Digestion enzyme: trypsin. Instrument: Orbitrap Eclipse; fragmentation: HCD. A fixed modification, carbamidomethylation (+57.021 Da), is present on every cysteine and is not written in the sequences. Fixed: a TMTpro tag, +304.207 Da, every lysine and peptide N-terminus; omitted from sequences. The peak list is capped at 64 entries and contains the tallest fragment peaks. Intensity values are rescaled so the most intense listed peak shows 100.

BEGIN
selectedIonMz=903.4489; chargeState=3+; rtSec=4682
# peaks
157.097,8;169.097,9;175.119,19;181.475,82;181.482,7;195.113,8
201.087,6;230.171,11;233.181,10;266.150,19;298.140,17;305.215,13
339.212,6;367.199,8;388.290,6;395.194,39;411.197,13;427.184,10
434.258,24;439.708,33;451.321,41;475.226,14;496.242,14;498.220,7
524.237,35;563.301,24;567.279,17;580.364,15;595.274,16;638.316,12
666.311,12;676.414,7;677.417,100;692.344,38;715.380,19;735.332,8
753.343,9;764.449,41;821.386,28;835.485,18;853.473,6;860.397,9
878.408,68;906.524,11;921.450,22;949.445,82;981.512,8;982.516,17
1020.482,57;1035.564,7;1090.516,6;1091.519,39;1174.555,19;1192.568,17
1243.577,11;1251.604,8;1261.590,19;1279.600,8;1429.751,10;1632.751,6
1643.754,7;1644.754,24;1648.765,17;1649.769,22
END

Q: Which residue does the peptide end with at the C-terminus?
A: Residue: lysine (K).

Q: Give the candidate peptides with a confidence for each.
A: EEEEGAAATSPPAEEAASPEK [99%]

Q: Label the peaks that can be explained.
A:
int(PA) 169.097
int(PP) 195.113
int(AE) 201.087
int(PPA) 266.150
int(PAE) 298.140
whole tag 305.215
y3^2 339.212
int(PPAE) 395.194
int(PAEE) 427.184
b1 434.258
y1 451.321
int(PAEEA) 498.220
int(PPAEE) 524.237
b2 563.301
y2 580.364
int(PPAEEA) 595.274
y3 677.417
b3 692.344
y11^2 715.380
y4 764.449
b4 821.386
y5 835.485
b5-H2O 860.397
b5 878.408
y6 906.524
a6 921.450
b6 949.445
b7 1020.482
y7 1035.564
b8 1091.519
b9-H2O 1174.555
b9 1192.568
a10 1251.604
b10-H2O 1261.590
b10 1279.600
y11 1429.751

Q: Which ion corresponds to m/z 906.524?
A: The peak at m/z 906.524 belongs to y6, i.e. the last 6 residues (AASPEK), charge 1+.

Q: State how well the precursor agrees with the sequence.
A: Referenced to the computed m/z of 903.4513, the error is -2.7 ppm.

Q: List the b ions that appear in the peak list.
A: b1, b2, b3, b4, b5, b6, b7, b8, b9 and b10.